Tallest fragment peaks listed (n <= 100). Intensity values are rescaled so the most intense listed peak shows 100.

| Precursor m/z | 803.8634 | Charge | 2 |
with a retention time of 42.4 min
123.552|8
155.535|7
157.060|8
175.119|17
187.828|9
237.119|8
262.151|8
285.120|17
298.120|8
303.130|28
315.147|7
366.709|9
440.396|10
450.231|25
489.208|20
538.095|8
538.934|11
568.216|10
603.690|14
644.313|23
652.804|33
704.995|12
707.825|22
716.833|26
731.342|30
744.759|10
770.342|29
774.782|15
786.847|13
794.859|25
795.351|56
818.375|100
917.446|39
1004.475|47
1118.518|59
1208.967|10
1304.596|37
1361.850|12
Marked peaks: 157.060 (b2-H2O+) | 175.119 (y1+) | 262.151 (y2+) | 285.120 (b3-H2O+) | 303.130 (b3+) | 315.147 (internal QW) | 450.231 (y4+) | 489.208 (b4+) | 644.313 (y6+) | 652.804 (y12++) | 707.825 (y13-H2O++) | 716.833 (y13++) | 731.342 (y7+) | 794.859 (precursor-H2O++) | 795.351 (precursor-NH3++) | 818.375 (y8+) | 917.446 (y9+) | 1004.475 (y10+) | 1118.518 (y11+) | 1304.596 (y12+)
Top hit: SSQWNSVSSGHSTSR (99%)
Theoretical neutral mass: 1605.7132 Da
Share of listed intensity explained: 76%
Protein: Metastasis-associated protein MTA3 (MTA1-like, A0A0B4KG70)
Position in protein: 467-481
Organism: Drosophila melanogaster
Order not shown by the fragments: G10-H11, S12-T13

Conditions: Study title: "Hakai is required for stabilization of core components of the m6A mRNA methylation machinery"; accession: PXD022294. Sample source (organism): Drosophila melanogaster. The sample: strain: S2R+; material: cells; genotype: control knockdown (lacZ dsRNA). Enzyme used for proteolysis: trypsin. Which instrument and fragmentation? Q Exactive Plus and HCD.